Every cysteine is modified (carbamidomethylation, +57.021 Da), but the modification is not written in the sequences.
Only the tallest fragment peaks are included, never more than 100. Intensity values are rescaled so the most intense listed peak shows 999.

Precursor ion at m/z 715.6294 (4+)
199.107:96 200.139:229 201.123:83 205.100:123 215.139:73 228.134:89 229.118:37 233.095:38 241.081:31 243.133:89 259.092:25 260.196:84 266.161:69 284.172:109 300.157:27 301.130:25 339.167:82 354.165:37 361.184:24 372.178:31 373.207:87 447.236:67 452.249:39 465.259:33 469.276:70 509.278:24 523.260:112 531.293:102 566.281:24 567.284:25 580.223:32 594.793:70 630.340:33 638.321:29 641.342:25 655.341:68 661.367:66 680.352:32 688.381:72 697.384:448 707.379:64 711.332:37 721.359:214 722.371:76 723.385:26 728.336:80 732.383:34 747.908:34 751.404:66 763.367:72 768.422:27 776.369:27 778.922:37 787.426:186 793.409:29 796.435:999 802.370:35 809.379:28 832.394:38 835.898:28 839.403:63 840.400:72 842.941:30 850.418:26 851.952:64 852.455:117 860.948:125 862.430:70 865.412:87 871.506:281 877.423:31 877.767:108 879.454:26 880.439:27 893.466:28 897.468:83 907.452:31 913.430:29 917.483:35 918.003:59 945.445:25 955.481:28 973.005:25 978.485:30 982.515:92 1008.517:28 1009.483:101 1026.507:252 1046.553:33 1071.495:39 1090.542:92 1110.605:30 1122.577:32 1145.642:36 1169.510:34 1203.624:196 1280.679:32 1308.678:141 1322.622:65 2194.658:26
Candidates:
* ALGNLADLEELEPTPGRPDPLTLYHK, 99%
Backbone bonds with an ion: 13 of 25
Marked peaks: 796.435 is y14^2+ | 697.384 is y12^2+ | 871.506 is y7 | 1026.507 is b10 | 200.139 is int. NL-CO | 787.426 is y14-H2O^2+ | 860.948 is y15^2+ | 852.455 is y15-H2O^2+ isotope | 523.260 is int. PGRPD | 284.172 is y2 | 531.293 is y14^3+ | 1009.483 is b10-NH3 | 199.107 is int. PT | 228.134 is int. NL | 243.133 is int. LE | 897.468 is b9 | 201.123 is int. DL-CO | 339.167 is b4-NH3 | 215.139 is int. LT | 688.381 is y12-H2O^2+ | 469.276 is b5 | 266.161 is y2-H2O | 655.341 is b7 | 447.236 is y3 | 661.367 is y5 | 751.404 is b8-NH3 | 851.952 is y15-H2O^2+ | 452.249 is b5-NH3 | 354.165 is int. LEE-H2O | 229.118 is int. DL | 747.908 is y13^2+ | 465.259 is y12^3+ | 1122.577 is b11-NH3 | 241.081 is int. EE-H2O | 372.178 is int. LEE | 638.321 is b7-NH3 | 300.157 is int. LAD | 880.439 is b9-NH3 | 768.422 is b8 | 879.454 is b9-H2O | 259.092 is int. EE | 301.130 is int. YH | 973.005 is y17-H2O^2+

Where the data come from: The origin of the sample is Homo sapiens. Sample conditions: material: peripheral blood mononuclear cell nuclear extract; treatment: none (nuclear proteome); extract: nuclear extract, FASP digest; method: label-free, SAX fractionation; fraction: SAX pH 3. Ion dissociation was performed by HCD.